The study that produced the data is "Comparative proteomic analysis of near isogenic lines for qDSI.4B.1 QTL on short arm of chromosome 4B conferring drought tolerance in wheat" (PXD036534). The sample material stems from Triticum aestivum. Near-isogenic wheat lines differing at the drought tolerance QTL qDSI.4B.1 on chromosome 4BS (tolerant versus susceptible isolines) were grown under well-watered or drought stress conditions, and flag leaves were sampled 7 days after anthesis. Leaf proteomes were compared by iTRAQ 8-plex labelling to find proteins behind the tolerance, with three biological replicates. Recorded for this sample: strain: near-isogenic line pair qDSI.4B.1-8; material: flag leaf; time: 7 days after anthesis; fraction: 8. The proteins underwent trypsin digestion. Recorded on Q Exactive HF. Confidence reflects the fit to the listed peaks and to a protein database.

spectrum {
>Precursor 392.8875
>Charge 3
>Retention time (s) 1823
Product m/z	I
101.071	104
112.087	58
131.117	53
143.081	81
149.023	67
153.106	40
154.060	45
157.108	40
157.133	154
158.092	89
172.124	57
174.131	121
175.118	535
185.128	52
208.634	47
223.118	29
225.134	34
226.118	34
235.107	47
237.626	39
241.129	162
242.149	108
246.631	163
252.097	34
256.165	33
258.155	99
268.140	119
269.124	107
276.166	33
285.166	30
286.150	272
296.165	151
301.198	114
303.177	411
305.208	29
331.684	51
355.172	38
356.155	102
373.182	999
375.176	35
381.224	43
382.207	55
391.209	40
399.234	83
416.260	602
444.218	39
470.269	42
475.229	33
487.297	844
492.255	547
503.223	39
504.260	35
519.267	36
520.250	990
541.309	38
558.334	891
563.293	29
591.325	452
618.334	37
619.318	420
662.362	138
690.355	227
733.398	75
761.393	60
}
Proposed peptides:
1. TRDFVAALQR, probability 99%
Modifications: none | Formula: C51H85N17O15 | Calculated monoisotopic mass: 1175.6411 Da | Precursor mass error: -0.4 ppm | Intensity explained: 84% | Cleavages seen: 8 of 9 | Measured neutral mass: 1175.641 Da
What each peak is: {"101.071": "imm(Q)", "112.087": "imm(R-NH3)", "143.081": "internal AA", "157.108": "y1-H2O", "157.133": "internal AL-CO", "158.092": "y1-NH3", "175.118": "y1", "185.128": "internal AL", "208.634": "y3 2+", "241.129": "b2-NH3", "242.149": "internal LQ", "256.165": "internal AAL", "258.155": "b2", "285.166": "y2-H2O", "286.150": "y2-NH3", "303.177": "y2", "355.172": "b3-H2O", "356.155": "b3-NH3", "373.182": "b3", "399.234": "y3-NH3", "416.260": "y3", "470.269": "y4-NH3", "487.297": "y4", "492.255": "a4", "503.223": "b4-NH3", "520.250": "b4", "541.309": "y5-NH3", "558.334": "y5", "591.325": "a5", "619.318": "b5", "662.362": "a6", "690.355": "b6", "733.398": "a7", "761.393": "b7"}